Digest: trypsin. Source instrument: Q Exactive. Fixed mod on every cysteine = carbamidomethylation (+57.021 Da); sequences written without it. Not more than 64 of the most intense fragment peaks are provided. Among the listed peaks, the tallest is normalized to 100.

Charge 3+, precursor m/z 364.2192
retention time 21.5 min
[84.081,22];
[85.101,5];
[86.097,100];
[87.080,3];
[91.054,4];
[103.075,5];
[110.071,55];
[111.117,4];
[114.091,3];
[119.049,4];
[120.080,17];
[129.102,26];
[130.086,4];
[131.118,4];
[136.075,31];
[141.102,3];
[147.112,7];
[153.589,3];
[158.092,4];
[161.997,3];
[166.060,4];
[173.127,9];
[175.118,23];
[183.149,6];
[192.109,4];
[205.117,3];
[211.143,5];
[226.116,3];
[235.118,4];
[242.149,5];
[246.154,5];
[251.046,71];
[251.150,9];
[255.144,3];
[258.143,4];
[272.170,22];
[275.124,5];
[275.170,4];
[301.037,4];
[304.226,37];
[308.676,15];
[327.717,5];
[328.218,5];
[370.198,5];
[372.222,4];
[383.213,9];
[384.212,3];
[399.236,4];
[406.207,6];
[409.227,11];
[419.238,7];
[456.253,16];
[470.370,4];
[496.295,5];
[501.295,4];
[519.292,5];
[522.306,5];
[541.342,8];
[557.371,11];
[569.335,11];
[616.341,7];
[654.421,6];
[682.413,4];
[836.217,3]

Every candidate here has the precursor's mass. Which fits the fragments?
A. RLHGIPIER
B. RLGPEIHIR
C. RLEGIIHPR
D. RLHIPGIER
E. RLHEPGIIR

Best fit: C

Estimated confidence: 99%
Peak annotations: 86.10 [imm(L/I)], 110.07 [imm(H)], 175.12 [y1], 272.17 [y2], 456.25 [b4], 569.34 [b5], 409.23 [y3], 541.34 [a5], 654.42 [a6], 522.31 [y4], 158.09 [y1-NH3], 682.41 [b6], 399.24 [b3], 255.14 [y2-NH3], 205.12 [y3 2+]